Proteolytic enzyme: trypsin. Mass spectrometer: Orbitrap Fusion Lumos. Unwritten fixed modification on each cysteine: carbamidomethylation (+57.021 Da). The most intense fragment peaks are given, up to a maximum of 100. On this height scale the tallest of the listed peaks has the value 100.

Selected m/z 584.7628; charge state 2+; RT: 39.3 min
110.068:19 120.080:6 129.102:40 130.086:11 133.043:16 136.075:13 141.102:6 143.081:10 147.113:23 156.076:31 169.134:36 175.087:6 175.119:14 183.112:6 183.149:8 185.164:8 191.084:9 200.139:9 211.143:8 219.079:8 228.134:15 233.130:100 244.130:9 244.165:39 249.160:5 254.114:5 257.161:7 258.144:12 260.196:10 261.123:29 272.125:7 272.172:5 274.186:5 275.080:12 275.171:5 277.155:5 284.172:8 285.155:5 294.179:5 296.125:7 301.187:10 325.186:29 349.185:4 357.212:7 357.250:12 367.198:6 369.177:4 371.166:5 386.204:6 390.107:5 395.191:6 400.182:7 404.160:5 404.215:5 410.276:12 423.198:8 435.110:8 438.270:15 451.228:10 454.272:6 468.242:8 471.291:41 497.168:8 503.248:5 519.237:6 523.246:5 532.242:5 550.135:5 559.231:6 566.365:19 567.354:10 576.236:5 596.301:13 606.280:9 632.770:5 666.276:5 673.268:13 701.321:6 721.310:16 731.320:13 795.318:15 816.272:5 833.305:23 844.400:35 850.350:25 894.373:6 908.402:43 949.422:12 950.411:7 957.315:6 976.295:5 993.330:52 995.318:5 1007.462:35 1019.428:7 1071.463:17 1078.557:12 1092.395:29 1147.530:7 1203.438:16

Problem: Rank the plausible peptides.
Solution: PYLEM[Oxidation]DEQK
Confidence: very strong, 99%

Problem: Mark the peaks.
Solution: 147.113: y1+, 275.171: y2+, 404.215: y3+, 519.237: y4+, 666.276: y5+, 795.318: y6+, 908.402: y7+, 1071.463: y8+, 261.123: b2+, 503.248: b4+, 129.102: y1-H2O+, 130.086: y1-NH3+, 257.161: y2-H2O+, 258.144: y2-NH3+, 386.204: y3-H2O+, 731.320: y6-CH4SO+, 844.400: y7-CH4SO+, 1007.462: y8-CH4SO+, 233.130: a2+, 136.075: immonium Y